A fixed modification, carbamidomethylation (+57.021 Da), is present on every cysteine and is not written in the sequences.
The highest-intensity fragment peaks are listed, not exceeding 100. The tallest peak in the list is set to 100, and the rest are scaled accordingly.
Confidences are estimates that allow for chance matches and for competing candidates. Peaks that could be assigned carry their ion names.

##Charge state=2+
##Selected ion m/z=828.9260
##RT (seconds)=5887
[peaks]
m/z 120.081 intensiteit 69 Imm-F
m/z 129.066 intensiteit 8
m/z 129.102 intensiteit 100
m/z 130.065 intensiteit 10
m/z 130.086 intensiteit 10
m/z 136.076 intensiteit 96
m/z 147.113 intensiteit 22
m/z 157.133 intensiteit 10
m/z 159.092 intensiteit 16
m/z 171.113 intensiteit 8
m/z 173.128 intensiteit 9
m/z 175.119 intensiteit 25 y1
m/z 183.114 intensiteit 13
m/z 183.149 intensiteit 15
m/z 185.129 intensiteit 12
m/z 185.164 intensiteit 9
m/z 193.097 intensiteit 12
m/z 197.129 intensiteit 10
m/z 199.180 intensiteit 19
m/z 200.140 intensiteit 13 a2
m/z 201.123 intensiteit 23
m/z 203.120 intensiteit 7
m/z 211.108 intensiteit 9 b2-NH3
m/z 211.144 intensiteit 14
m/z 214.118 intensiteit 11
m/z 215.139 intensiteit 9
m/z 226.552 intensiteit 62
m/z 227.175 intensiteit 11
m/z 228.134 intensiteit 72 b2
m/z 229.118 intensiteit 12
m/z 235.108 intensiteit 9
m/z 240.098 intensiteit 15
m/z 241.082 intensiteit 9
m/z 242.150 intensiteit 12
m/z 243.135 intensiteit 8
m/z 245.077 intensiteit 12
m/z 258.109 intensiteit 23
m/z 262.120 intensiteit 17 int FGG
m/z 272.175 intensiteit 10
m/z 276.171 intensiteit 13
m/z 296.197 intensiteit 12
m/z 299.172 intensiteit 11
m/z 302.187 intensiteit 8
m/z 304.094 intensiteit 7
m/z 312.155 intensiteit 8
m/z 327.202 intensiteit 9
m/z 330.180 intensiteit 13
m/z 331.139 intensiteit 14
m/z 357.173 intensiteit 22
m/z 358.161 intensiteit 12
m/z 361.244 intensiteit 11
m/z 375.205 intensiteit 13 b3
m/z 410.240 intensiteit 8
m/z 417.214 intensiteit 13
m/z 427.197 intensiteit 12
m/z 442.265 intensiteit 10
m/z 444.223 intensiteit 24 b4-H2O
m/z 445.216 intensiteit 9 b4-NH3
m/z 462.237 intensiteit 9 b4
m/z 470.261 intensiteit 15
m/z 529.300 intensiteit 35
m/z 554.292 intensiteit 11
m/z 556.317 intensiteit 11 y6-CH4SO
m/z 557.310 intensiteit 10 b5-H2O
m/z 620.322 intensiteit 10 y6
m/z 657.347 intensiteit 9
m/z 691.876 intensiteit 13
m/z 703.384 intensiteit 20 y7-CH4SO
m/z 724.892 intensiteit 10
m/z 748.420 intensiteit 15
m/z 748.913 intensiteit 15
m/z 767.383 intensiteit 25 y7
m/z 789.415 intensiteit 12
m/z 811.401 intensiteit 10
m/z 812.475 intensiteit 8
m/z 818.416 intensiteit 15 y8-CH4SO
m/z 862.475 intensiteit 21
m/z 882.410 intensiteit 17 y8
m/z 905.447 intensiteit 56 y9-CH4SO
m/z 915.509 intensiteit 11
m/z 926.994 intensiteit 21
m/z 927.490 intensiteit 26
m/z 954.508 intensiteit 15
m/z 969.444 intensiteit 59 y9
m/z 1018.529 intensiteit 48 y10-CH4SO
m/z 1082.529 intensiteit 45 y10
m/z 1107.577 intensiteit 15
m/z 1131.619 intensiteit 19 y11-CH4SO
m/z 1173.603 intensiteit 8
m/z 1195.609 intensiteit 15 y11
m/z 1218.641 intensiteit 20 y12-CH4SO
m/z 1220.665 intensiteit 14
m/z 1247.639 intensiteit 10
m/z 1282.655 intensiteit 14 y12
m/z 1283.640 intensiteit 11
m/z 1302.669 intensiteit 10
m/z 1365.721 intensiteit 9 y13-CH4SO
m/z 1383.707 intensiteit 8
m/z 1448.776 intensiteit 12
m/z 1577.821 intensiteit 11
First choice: LNFSLLSDFGGM(ox)IAR
Confidence in the match: confident, 99%
Also possible: nothing close
Molecular formula: C74H117N19O22S; Calculated monoisotopic mass: 1655.8341 Da; Mass error: +2.0 ppm; Share of listed intensity explained: 36%; Bonds covered: 9 of 14; From protein: Peroxiredoxin (Ferpe_0763, H9UBI7); Protein positions: 84-98; Organism: Fervidobacterium pennivorans; Observed mass: 1655.837 Da

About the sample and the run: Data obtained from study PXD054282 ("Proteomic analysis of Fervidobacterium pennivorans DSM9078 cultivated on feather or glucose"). The material is from Fervidobacterium pennivorans DSM 9078. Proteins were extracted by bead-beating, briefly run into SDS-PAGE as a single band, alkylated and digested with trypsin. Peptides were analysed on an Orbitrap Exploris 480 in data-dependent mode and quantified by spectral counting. Conditions of this sample: strain: DSM 9078; genome: CP003260. Protease: trypsin. Acquisition was done on Orbitrap Exploris 480.